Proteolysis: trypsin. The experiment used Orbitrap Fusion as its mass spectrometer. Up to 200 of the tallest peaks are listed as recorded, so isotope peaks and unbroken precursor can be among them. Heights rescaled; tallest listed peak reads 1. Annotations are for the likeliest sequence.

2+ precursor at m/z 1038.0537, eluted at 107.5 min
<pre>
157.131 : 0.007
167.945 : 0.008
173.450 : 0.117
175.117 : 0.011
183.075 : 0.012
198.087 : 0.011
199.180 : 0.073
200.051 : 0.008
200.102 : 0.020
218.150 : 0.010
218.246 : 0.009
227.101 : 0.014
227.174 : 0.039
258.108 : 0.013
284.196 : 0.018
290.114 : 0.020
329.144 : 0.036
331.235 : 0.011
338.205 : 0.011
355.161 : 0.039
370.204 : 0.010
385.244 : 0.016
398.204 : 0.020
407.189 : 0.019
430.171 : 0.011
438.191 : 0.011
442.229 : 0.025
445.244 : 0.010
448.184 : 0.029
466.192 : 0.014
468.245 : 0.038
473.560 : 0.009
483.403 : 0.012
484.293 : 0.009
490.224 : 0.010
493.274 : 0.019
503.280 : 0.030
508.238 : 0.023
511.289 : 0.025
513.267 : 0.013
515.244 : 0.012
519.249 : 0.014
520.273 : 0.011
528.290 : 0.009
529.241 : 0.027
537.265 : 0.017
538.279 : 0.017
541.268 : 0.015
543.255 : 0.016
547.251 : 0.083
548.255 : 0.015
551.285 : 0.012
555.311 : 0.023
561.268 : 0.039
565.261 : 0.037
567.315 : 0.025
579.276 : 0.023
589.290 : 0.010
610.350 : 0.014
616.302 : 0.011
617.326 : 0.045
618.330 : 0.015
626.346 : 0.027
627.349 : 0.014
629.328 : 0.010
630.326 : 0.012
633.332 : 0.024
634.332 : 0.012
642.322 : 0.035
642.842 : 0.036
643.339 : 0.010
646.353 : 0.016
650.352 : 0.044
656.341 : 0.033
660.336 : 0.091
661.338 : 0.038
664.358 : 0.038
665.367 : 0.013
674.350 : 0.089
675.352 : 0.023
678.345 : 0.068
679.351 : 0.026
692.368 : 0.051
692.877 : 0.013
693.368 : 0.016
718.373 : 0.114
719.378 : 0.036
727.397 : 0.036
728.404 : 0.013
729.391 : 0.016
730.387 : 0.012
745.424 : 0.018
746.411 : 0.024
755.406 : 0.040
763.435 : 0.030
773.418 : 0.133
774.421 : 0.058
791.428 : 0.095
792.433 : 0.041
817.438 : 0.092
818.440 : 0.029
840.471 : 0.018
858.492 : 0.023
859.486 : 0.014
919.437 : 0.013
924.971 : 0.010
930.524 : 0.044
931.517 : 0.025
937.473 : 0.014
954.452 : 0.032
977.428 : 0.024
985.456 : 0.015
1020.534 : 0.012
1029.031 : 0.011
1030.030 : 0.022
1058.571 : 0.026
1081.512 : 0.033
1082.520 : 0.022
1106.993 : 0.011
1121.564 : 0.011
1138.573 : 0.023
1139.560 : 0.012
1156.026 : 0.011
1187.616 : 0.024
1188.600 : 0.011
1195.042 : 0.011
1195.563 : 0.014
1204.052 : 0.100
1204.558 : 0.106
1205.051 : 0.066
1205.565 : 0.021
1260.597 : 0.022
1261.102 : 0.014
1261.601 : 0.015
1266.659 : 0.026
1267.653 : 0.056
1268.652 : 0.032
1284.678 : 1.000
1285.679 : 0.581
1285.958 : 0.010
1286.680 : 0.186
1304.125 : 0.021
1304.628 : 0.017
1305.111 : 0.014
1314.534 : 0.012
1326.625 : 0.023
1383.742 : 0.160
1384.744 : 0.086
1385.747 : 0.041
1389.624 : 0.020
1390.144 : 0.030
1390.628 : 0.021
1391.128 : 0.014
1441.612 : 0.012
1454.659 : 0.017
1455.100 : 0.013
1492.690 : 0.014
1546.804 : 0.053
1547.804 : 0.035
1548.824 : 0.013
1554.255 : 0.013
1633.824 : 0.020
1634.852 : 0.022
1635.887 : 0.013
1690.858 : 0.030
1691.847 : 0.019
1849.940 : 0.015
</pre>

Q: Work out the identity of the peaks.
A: 199.180 a2, 218.150 y2, 227.101 int. PE, 227.174 b2, 258.108 int. EQ, 284.196 b3, 331.235 y3, 355.161 int. PEQ, 385.244 b4, 407.189 int. GSYV, 468.245 int. PEQI, 503.280 y5, 511.289 b6-18, 567.315 int. PEQIV, 617.326 y6, 618.330 y6 13C, 642.842 y12(2+), 643.339 y12(2+) 13C, 674.350 b7-18, 675.352 b7-18 13C, 692.368 b7, 693.368 b7 13C, 718.373 y7, 719.378 y7 13C, 763.435 a8, 773.418 b8-18, 774.421 b8-18 13C, 791.428 b8, 792.433 b8 13C, 817.438 y8, 818.440 y8 13C, 924.971 y18(2+), 930.524 y9, 1029.031 parent-18(2+), 1058.571 y10, 1187.616 y11, 1266.659 y12-18, 1267.653 y12-17, 1268.652 y12-17 13C, 1284.678 y12, 1285.679 y12 13C, 1286.680 y12 13C2, 1383.742 y13, 1384.744 y13 13C, 1385.747 y13 13C2, 1546.804 y14, 1547.804 y14 13C, 1633.824 y15, 1690.858 y16, 1691.847 y16 13C

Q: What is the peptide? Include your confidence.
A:
1. IIGTGSYVPEQIVTNGDLAK [99%]

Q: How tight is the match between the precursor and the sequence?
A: Compared with the calculated m/z (1038.0546), the error amounts to -0.9 ppm.

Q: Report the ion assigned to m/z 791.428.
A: Peak m/z 791.428 -> b8: the first 8 residues (IIGTGSYV), charge 1+.

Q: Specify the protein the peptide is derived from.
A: Beta-ketoacyl-[acyl-carrier-protein] synthase III (fabH, A0A3E2V902, Enterocloster citroniae), residues 5 to 24.

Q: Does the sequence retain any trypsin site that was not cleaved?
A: None present.